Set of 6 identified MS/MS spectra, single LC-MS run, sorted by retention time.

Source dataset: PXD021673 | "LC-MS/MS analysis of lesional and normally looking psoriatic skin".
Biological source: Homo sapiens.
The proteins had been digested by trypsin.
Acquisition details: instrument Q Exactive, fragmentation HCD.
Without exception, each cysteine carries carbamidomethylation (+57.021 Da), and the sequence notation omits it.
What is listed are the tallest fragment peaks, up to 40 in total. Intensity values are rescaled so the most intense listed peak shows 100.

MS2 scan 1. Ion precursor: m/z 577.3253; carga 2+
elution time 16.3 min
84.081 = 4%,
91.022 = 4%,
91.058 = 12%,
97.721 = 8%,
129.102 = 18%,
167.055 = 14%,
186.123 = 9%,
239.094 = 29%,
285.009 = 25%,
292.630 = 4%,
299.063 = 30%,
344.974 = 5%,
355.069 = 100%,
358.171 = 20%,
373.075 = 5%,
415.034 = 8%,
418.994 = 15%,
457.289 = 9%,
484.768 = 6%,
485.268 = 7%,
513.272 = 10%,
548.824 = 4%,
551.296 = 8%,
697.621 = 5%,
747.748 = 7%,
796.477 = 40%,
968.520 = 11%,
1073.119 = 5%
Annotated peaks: 84.08 [Imm-K-NH3], 129.10 [y1-H2O], 186.12 [b2], 358.17 [b4], 457.29 [y4], 484.77 [y9++], 485.27 [y9++ M+1], 548.82 [y10++], 796.48 [y7], 968.52 [y9]
Best candidate: GKGDPNKPRGK
Chance of being right: 0.85
Next best: none found

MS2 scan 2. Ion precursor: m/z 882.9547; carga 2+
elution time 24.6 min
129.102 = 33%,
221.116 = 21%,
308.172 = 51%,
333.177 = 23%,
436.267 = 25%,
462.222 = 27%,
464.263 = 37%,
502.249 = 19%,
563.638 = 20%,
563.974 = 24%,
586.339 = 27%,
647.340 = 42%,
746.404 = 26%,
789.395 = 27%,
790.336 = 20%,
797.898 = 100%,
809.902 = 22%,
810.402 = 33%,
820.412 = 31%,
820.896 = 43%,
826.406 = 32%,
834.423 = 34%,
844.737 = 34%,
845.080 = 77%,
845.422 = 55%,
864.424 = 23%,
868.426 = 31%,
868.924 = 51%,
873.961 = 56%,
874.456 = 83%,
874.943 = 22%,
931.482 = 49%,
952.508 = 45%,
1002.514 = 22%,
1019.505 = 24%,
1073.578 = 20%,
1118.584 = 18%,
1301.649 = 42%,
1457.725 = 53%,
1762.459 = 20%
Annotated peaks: 129.10 [y1-H2O], 308.17 [b3], 333.18 [y3], 436.27 [a5], 462.22 [y4], 464.26 [b5], 647.34 [y6], 746.40 [y7], 789.40 [y16-NH3++], 797.90 [y16++], 809.90 [b17++], 810.40 [b17++ M+1], 826.41 [y17++], 834.42 [b9], 873.96 [precursor-H2O++], 874.46 [y8], 931.48 [y9], 1002.51 [y10], 1019.51 [b11], 1073.58 [y11], 1118.58 [b12], 1301.65 [y13], 1457.73 [y15]
Best candidate: LGHGVNNAAGQVGKEADK
Chance of being right: 0.99
Next best: none found

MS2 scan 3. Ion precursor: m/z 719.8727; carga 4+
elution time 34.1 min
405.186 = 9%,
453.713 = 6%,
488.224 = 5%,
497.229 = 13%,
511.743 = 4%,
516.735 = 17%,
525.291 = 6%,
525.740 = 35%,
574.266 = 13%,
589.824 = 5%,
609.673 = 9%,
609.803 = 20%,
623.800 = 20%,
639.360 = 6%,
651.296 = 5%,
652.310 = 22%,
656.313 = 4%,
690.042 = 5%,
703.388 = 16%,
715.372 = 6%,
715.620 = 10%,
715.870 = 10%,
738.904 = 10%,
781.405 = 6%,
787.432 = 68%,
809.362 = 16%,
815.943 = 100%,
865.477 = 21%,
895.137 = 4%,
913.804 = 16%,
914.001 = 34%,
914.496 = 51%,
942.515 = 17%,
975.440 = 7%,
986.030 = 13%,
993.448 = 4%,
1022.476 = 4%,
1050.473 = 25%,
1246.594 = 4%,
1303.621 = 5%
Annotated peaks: 405.19 [b8++], 453.71 [b9++], 488.22 [b10-H2O++], 497.23 [b10++], 516.74 [b11-H2O++], 525.29 [y17+++], 525.74 [b11++], 574.27 [b12++], 589.82 [y12++], 609.67 [y20+++], 623.80 [b13++], 639.36 [y13++], 651.30 [b6], 652.31 [b14++], 690.04 [y23+++], 703.39 [y15++], 715.37 [precursor-H2O++++], 715.62 [precursor-NH3++++], 715.87 [precursor-NH3++++ M+1], 738.90 [y16++], 787.43 [y17++], 809.36 [b8], 815.94 [y18++], 865.48 [y19++], 913.80 [y30+++], 914.00 [y20++], 914.50 [y20++ M+1], 942.52 [y21++], 975.44 [b10-H2O], 986.03 [y22++], 993.45 [b10], 1022.48 [a11], 1050.47 [b11], 1246.59 [b13], 1303.62 [b14]
Best candidate: HGNRGETGPSGPVGPAGAVGPRGPSGPQGIR
Chance of being right: 0.90
Next best: none found

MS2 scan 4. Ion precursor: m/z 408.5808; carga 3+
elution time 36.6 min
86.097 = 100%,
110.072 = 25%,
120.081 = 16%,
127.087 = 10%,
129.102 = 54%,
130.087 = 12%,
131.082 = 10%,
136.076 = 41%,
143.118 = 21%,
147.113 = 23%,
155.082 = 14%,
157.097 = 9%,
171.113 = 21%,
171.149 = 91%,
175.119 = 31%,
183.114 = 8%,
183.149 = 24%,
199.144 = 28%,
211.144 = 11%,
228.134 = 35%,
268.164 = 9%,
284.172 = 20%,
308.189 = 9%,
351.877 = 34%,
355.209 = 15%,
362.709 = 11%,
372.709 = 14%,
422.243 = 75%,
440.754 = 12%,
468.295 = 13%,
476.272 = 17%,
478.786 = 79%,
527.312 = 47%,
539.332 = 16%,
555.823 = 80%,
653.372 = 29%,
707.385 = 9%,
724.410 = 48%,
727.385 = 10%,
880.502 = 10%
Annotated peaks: 86.10 [Imm-L/I], 127.09 [int GP-CO], 143.12 [a2], 155.08 [int GP], 171.11 [b2], 175.12 [y1], 183.15 [int PL-CO], 211.14 [int PL], 268.16 [b3], 308.19 [y5++], 351.88 [y9+++], 372.71 [y6++], 422.24 [y7++], 478.79 [y8++], 527.31 [y9++], 555.82 [y10++], 727.39 [y6-NH3]
Best candidate: LGPLVEQGRVR
Chance of being right: 0.99
Next best: none found

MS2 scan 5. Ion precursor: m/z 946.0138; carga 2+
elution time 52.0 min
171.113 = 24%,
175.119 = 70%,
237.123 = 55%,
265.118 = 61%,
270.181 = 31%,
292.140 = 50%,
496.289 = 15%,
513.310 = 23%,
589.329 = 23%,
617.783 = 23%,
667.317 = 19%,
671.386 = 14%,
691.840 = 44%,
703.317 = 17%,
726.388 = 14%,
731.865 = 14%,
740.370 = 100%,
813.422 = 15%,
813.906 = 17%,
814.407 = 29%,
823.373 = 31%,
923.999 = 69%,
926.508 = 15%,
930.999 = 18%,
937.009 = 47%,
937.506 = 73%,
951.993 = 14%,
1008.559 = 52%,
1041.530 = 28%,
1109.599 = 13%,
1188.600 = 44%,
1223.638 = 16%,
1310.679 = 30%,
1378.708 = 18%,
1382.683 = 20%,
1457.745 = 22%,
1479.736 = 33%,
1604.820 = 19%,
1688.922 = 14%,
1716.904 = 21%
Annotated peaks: 171.11 [b2], 175.12 [y1], 270.18 [b3], 496.29 [y4-NH3], 513.31 [y4], 671.39 [y6], 937.01 [precursor-H2O++], 937.51 [precursor-NH3++], 1008.56 [y9-NH3], 1109.60 [y10-NH3], 1223.64 [y11-NH3], 1310.68 [y12-NH3], 1378.71 [b13], 1457.75 [b14-H2O], 1604.82 [y14-NH3], 1716.90 [b16]
Best candidate: VAVFFSNTPTRASPQLR
Chance of being right: 0.90
Next best: none found

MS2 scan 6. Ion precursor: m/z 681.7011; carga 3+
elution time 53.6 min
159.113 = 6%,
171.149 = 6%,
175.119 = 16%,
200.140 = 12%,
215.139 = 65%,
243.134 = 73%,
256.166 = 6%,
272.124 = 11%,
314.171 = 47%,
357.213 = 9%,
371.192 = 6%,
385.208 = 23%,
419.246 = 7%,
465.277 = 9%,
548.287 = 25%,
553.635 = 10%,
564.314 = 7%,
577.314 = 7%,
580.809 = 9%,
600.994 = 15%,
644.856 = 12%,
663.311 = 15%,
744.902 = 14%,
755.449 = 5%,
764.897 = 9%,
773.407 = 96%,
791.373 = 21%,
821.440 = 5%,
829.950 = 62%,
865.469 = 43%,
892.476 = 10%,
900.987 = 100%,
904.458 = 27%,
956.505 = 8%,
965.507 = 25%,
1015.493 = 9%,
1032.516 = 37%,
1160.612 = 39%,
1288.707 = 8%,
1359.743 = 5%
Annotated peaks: 175.12 [y1], 200.14 [int AK], 215.14 [a2], 243.13 [b2], 256.17 [int AAL], 272.12 [int EAA], 314.17 [b3], 357.21 [a4], 371.19 [int ALGE], 385.21 [b4], 419.25 [y3], 548.29 [y4], 577.31 [y15+++], 580.81 [y9++], 600.99 [y16+++], 644.86 [y10++], 663.31 [y5], 744.90 [y12++], 764.90 [y13-NH3++], 773.41 [y13++], 791.37 [y6], 821.44 [y14-NH3++], 829.95 [y14++], 865.47 [y15++], 892.48 [y16-NH3++], 900.99 [y16++], 904.46 [y7], 956.51 [y17-H2O++], 965.51 [y17++], 1015.49 [y8-NH3], 1032.52 [y8], 1160.61 [y9], 1288.71 [y10], 1359.74 [y11]
Best candidate: LEAALGEAKKQLQDEMLR
Chance of being right: 0.99
Next best: none found